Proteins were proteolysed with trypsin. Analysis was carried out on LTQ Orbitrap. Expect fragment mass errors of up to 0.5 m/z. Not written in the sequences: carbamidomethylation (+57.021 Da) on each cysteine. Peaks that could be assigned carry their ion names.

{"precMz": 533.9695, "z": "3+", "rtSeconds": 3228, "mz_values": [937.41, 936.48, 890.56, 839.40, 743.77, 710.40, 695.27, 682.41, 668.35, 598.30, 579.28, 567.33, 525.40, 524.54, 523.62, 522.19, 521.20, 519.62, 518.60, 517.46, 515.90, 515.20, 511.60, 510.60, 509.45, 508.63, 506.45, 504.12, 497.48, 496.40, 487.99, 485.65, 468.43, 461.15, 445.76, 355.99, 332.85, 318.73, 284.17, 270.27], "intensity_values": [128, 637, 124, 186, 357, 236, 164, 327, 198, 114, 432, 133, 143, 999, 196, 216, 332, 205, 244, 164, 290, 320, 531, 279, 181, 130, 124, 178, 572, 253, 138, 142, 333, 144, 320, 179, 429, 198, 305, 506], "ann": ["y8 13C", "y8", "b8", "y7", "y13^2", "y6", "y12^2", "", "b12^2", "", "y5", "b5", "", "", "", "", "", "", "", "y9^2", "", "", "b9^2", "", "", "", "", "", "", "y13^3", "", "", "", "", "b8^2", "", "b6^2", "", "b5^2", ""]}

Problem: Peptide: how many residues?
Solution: Length: 14 residues.

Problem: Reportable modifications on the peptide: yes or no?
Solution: Reportable modification: yes; a heavy SILAC label on R3 and a heavy SILAC label on K14.

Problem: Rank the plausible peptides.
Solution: LPR(+6.02)PPPPEMPESLK(+6.02) (secure)

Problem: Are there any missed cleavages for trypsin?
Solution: None.

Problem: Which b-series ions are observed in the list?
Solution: b5, b6, b8, b9 and b12.

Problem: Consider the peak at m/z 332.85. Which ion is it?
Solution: m/z 332.85 corresponds to b6^2, i.e. the first 6 residues (LPRPPP), charge 2+.